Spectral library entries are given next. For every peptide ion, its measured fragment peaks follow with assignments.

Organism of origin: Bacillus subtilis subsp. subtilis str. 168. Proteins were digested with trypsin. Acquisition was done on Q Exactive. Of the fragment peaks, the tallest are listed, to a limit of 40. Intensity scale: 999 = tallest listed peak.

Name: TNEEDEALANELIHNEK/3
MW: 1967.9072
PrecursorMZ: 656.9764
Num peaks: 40
102.055 206 immonium E
110.072 133 immonium H
113.035 158
129.066 536
129.102 133 y1-H2O
130.086 127 y1-NH3
136.076 207
147.113 162 y1
157.133 166
171.077 260
181.061 168
188.103 134 a2
199.071 365 b2-NH3
201.087 149 int(EA)
210.087 131
216.098 999 b2
224.041 266
228.098 419
244.093 455 int(NE)
245.077 499 int(ED)
265.118 144
293.112 150
316.114 397 int(DEA)
327.167 158
328.113 222 b3-NH3
356.108 258
390.198 378 y3
428.210 135
527.258 868 y4
640.341 420 y5
710.363 136
753.426 332 y6
867.466 186
882.469 224 y7
968.505 467
996.509 606 y8
1050.531 139 y9-NH3
1067.553 831 y9
1180.633 273 y10
1251.667 270 y11
How sure: secure, 99%

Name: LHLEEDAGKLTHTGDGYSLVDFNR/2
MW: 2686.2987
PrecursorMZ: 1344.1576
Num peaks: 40
102.948 13
110.072 21 immonium H
175.120 40 y1
223.156 15 a2
234.124 24
251.151 145 b2
364.233 58 b3
436.231 258 y3
493.279 40 b4
551.260 31 y4
622.319 32 b5
659.190 14
737.352 90 b6
771.453 13
808.382 26 b7
850.451 16 y7
865.407 27 b8
993.498 56 b9
1027.817 15
1070.530 261 y9
1088.572 56 b10-H2O
1106.585 56 b10
1207.636 39 b11
1242.574 39 y11
1280.726 15
1320.590 14
1335.147 36 precursor-H2O(2+)
1480.675 46 y13
1481.705 14
1581.736 64 y14
1617.782 106 b15
1654.039 17
1694.785 34 y15
1695.820 36
1822.898 14 y16
1950.962 32 y18
2066.969 22
2228.180 15
2669.263 81
2687.299 999 precursor
How sure: secure, 99%